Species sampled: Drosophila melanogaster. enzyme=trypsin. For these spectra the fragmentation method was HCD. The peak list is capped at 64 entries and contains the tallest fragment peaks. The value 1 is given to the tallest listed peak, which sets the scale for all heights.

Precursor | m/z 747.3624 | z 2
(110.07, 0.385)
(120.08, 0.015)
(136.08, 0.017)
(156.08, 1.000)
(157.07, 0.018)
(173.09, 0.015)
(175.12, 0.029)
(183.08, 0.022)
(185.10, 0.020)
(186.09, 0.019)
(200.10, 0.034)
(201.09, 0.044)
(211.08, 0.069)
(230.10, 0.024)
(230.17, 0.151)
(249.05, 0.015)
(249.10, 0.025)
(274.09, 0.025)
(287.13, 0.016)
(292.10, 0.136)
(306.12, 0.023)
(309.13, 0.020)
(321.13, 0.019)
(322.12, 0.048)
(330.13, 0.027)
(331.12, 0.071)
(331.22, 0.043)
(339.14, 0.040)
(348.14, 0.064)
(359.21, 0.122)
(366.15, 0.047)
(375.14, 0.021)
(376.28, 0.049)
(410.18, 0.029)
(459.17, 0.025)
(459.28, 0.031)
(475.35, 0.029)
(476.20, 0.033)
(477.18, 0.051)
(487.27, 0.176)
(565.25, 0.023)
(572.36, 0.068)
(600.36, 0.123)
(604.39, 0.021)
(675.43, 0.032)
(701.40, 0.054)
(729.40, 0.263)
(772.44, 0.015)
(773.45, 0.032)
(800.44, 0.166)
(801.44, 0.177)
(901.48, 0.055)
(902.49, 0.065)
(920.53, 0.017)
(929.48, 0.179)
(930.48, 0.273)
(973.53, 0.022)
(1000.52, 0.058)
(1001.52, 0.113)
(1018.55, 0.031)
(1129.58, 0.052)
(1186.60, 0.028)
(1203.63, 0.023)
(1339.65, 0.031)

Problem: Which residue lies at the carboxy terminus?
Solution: Histidine, written H.

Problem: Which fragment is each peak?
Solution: imm. H (110.07), y1 (156.08), int EA-CO (173.09), int EA-H2O (183.08), int QG (186.09), int AQ (200.10), int EA (201.09), int GH[Oxidation] (211.08), whole tag (230.17), y2 (309.13), int EAE (330.13), a1 (331.22), int QGH[Oxidation] (339.14), y3-H2O (348.14), b1 (359.21), y3 (366.15), int AQGH[Oxidation] (410.18), a2 (459.28), y4-H2O (476.20), y4-NH3 (477.18), b2 (487.27), y5 (565.25), a3 (572.36), b3 (600.36), a4 (701.40), b4 (729.40), a5 (772.44), b5 (800.44), a6 (901.48), b6 (929.48), b7 (1000.52)

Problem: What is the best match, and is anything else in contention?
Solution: [TMT6plex]-EQLEAEAQGH[Oxidation]H
Confidence: 0.90